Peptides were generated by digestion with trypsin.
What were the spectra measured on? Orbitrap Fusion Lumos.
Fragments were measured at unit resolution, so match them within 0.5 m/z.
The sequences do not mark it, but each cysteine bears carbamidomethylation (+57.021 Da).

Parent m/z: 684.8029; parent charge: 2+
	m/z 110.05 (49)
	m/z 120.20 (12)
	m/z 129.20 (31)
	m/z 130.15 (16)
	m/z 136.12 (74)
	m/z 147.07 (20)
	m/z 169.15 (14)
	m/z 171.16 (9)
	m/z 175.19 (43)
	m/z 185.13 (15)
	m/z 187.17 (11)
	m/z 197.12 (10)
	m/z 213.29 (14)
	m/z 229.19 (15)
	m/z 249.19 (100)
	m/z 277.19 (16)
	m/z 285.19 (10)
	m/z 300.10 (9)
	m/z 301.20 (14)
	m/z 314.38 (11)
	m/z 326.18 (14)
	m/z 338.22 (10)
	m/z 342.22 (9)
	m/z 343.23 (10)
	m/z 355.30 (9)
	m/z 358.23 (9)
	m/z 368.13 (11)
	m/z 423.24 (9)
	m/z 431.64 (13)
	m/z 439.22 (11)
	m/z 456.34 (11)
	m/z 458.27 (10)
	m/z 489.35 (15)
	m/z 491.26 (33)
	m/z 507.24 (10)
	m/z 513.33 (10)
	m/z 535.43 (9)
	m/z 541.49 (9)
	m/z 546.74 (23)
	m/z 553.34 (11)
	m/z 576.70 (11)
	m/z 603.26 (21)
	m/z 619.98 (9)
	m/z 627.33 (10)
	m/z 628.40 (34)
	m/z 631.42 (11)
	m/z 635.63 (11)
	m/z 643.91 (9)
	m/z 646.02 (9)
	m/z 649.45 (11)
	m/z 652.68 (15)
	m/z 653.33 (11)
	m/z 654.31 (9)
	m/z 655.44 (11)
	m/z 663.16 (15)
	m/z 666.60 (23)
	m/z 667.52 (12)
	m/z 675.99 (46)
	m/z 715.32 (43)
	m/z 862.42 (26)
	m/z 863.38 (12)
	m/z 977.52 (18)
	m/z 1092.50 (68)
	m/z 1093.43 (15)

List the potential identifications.
YIDDFSHGMQR (prob. 0.99)

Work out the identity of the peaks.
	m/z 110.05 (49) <imm(H)>
	m/z 120.20 (12) <imm(F)>
	m/z 129.20 (31) <?>
	m/z 130.15 (16) <?>
	m/z 136.12 (74) <?>
	m/z 147.07 (20) <?>
	m/z 169.15 (14) <?>
	m/z 171.16 (9) <?>
	m/z 175.19 (43) <y1>
	m/z 185.13 (15) <?>
	m/z 187.17 (11) <?>
	m/z 197.12 (10) <?>
	m/z 213.29 (14) <?>
	m/z 229.19 (15) <?>
	m/z 249.19 (100) <a2>
	m/z 277.19 (16) <b2>
	m/z 285.19 (10) <y2-H2O>
	m/z 300.10 (9) <?>
	m/z 301.20 (14) <?>
	m/z 314.38 (11) <?>
	m/z 326.18 (14) <?>
	m/z 338.22 (10) <?>
	m/z 342.22 (9) <?>
	m/z 343.23 (10) <?>
	m/z 355.30 (9) <?>
	m/z 358.23 (9) <y6^2>
	m/z 368.13 (11) <?>
	m/z 423.24 (9) <?>
	m/z 431.64 (13) <?>
	m/z 439.22 (11) <?>
	m/z 456.34 (11) <?>
	m/z 458.27 (10) <?>
	m/z 489.35 (15) <y8^2 or b4-H2O>
	m/z 491.26 (33) <y4>
	m/z 507.24 (10) <b4>
	m/z 513.33 (10) <?>
	m/z 535.43 (9) <?>
	m/z 541.49 (9) <?>
	m/z 546.74 (23) <y9^2>
	m/z 553.34 (11) <?>
	m/z 576.70 (11) <?>
	m/z 603.26 (21) <y10^2>
	m/z 619.98 (9) <?>
	m/z 627.33 (10) <?>
	m/z 628.40 (34) <y5>
	m/z 631.42 (11) <?>
	m/z 635.63 (11) <?>
	m/z 643.91 (9) <?>
	m/z 646.02 (9) <?>
	m/z 649.45 (11) <?>
	m/z 652.68 (15) <?>
	m/z 653.33 (11) <?>
	m/z 654.31 (9) <?>
	m/z 655.44 (11) <?>
	m/z 663.16 (15) <?>
	m/z 666.60 (23) <?>
	m/z 667.52 (12) <?>
	m/z 675.99 (46) <precursor-H2O^2>
	m/z 715.32 (43) <y6>
	m/z 862.42 (26) <y7>
	m/z 863.38 (12) <y7 M+1>
	m/z 977.52 (18) <y8>
	m/z 1092.50 (68) <y9>
	m/z 1093.43 (15) <y9 M+1>